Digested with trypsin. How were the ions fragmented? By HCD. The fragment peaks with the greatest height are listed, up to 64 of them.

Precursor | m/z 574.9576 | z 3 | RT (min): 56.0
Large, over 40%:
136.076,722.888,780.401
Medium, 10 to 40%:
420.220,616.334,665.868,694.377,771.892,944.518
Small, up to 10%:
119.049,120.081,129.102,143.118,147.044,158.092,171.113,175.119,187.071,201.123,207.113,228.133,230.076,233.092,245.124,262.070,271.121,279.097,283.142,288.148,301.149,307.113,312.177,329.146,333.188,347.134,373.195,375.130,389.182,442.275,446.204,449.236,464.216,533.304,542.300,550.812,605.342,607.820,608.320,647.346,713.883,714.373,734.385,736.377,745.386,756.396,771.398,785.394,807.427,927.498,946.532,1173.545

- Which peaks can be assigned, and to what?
  136.076: imm Y | 158.092: y1-17 | 175.119: y1 | 201.123: internal LS | 228.133: internal NL | 230.076: internal N(+0.98)GG | 245.124: y2-17 | 262.070: b2-17 | 279.097: b2 | 288.148: internal MR | 329.146: internal N(+0.98)GGV | 333.188: y3 | 375.130: b4-18 | 420.220: y4 | 533.304: y5 | 542.300: y10-17^2 | 550.812: y10^2 | 607.820: y11-17^2 | 608.320: y11-17^2 iso1 | 616.334: y11^2 | 647.346: y6 | 665.868: y12^2 | 694.377: y13^2 | 713.883: y14-18^2 | 714.373: y14-17^2 | 722.888: y14^2 | 734.385: y7 | 771.398: y15-18^2 | 771.892: y15-17^2 | 780.401: y15^2 | 927.498: y9-17 | 944.518: y9 | 1173.545: b11-17

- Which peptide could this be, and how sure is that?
  YN(+0.98)GGVMRPLSNLSASR (confidence 99%)